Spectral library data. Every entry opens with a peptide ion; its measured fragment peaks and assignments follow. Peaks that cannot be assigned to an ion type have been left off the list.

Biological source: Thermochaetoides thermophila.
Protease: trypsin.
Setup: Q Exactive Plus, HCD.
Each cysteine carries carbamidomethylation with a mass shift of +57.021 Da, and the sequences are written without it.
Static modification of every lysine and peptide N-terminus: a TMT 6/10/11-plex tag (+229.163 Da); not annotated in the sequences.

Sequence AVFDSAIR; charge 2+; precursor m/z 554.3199
112.087 3 "immonium R-NH3"
120.081 3 "immonium F"
157.133 2 "int AI-CO"
158.092 8 "y1-NH3"
175.119 51 "y1"
185.128 1 "int AI"
230.170 27 "tag ion"
271.176 13 "y2-NH3"
272.159 1 "int SAI"
273.212 10 "a1"
288.202 3 "y2"
301.206 21 "b1"
342.213 2 "y3-NH3"
359.239 3 "y3"
362.171 1 "int VFD"
372.280 5 "a2"
400.275 17 "b2"
421.173 1 "int FDSA"
428.260 2 "y4-H2O"
429.243 3 "y4-NH3"
446.271 100 "y4"
519.348 2 "a3"
544.273 2 "y5-NH3"
545.317 11 "precursor-H2O(2+)"
547.345 9 "b3"
561.298 5 "y5"
662.370 86 "b4"
708.367 14 "y6"
721.406 2 "a5"
731.392 9 "b5-H2O"
749.402 29 "b5"
792.445 11 "a6"
802.429 8 "b6-H2O"
807.436 17 "y7"
820.440 55 "b6"
905.530 3 "a7"
933.524 11 "b7"
Posterior probability: 0.99